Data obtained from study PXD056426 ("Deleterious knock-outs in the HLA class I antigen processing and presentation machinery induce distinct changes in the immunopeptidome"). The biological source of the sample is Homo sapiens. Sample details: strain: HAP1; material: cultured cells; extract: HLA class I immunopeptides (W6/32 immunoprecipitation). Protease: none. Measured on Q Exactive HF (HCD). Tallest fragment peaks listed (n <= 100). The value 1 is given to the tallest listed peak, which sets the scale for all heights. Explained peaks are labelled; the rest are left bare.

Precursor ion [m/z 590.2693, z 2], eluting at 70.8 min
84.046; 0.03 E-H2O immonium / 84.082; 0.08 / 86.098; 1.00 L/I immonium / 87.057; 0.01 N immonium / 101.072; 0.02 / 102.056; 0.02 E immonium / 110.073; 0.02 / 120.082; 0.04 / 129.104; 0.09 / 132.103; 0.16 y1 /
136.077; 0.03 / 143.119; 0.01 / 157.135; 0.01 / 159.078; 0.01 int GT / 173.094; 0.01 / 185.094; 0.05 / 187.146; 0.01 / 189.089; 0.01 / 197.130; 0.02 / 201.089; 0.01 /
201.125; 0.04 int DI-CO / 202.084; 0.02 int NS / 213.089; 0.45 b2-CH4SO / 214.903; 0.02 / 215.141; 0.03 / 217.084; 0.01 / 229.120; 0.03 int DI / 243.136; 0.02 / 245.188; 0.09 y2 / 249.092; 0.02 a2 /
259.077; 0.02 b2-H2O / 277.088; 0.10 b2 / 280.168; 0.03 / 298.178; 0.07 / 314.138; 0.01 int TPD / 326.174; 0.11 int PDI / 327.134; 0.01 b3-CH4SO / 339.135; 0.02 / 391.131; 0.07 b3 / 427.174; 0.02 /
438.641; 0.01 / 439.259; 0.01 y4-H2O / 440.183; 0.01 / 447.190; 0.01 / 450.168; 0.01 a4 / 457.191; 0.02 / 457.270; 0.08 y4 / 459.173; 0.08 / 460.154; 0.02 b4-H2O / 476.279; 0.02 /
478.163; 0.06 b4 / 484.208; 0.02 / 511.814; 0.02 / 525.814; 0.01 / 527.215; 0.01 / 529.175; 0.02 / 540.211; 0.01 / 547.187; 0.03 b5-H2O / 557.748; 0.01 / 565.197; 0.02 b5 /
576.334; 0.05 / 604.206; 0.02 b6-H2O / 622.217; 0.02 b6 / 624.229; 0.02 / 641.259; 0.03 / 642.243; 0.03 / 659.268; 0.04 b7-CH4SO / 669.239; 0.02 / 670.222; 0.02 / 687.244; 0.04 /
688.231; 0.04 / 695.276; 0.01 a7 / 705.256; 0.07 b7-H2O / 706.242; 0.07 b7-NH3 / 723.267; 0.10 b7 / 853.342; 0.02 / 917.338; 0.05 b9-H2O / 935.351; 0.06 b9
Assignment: M(+15.99)ENSSGTPDIL
Conf.: 0.99
Precursor error: +9.8 ppm | Explained intensity: 71% | Backbone bonds with an ion: 8 of 10 | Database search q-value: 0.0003 | From protein: Aurora kinase B (AURKB, Q96GD4) | Protein's organism: Homo sapiens